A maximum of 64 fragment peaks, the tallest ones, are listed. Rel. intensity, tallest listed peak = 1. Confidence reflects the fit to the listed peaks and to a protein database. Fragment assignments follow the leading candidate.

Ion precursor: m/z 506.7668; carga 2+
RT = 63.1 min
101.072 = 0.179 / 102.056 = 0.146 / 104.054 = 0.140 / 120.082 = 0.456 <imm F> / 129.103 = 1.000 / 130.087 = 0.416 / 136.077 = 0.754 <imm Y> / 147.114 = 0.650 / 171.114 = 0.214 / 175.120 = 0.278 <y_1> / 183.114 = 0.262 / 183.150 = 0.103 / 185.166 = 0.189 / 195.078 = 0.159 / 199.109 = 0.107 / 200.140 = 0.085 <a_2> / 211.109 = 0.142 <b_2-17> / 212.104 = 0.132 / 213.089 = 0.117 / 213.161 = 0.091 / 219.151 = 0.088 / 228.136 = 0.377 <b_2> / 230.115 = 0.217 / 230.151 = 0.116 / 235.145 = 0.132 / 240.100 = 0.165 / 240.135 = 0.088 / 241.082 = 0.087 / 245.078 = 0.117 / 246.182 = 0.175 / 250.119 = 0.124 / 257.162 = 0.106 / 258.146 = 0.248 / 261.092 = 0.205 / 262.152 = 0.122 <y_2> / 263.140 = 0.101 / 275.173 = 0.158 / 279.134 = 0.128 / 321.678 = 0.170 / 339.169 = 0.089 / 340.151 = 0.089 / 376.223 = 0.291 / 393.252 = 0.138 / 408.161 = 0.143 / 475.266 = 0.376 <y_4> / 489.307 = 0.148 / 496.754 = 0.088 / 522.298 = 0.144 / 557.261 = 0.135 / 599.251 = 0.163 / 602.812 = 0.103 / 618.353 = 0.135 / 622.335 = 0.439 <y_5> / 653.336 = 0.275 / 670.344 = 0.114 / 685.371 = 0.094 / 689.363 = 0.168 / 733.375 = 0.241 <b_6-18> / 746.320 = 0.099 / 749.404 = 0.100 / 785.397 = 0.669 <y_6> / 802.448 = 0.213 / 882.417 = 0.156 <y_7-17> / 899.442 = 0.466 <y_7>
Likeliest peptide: INYFNVSR (confidence 99%)
PTMs: none | Chemical formula: C46H69N13O13 | Calculated monoisotopic mass: 1011.5138 Da | Precursor error: +5.2 ppm | Backbone bonds with an ion: 6 of 7 | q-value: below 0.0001 | Species: Candida albicans | Precursor neutral mass: 1011.519 Da | Stretches of unproven order: N5-V6
Another precursor seems to contribute: LPTKDDIDELTQK/3 at m/z 505.94, with y_1 147.114, y_2 275.173, y_3 376.223, y_4 489.307, y_5 618.353, b_6 670.344

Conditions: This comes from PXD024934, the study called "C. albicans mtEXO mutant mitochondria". This one is from Candida albicans. Experimental condition: material: isolated mitochondria; extract: FASP trypsin digest. The proteins underwent trypsin digestion. Instrument and fragmentation method: LTQ Orbitrap Elite, HCD.